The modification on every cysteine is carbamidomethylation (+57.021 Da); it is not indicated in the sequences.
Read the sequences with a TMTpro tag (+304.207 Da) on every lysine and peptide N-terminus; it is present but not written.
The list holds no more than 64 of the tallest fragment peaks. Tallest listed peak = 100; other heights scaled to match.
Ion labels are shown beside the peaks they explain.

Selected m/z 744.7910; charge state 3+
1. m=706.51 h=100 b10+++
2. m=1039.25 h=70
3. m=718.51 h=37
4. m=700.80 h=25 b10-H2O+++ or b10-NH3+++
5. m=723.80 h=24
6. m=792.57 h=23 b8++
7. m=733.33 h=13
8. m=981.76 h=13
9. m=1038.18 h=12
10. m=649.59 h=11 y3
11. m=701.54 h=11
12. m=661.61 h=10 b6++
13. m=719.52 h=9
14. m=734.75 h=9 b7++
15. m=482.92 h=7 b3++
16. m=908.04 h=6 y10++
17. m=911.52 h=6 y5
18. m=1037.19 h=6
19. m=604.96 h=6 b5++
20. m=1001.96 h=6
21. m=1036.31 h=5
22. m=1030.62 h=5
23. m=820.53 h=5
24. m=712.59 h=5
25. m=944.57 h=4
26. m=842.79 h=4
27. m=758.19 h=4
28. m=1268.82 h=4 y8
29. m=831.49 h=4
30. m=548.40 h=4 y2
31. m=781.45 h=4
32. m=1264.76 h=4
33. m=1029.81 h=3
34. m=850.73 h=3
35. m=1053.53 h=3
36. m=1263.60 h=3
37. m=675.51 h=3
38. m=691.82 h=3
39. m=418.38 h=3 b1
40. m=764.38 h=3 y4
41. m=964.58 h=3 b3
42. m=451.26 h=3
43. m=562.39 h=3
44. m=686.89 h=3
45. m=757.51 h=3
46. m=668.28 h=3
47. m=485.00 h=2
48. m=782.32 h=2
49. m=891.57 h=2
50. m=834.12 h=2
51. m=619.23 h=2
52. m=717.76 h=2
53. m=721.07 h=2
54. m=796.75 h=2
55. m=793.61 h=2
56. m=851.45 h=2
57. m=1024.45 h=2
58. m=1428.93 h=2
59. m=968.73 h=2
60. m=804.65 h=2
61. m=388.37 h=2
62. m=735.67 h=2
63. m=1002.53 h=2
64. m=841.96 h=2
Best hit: LNKPFLFDTKP
Probability correct: 99%
Source protein: Calnexin (Canx, P35564); Organism: Mus musculus; Termini: one end was not made by the enzyme; Order taken from the database: N2-K3, P4-F5

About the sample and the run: Sample from Mus musculus. Sample details: material: retina; mixed conditions: nine mouse strains at 4, 12 and 18 months, both sexes, plus pooled carrier channel. Digestion of the proteins employed trypsin. Instrument used: Orbitrap Eclipse. Fragmentation used: CID. Low-resolution MS/MS; allow 0.5 m/z on fragment masses.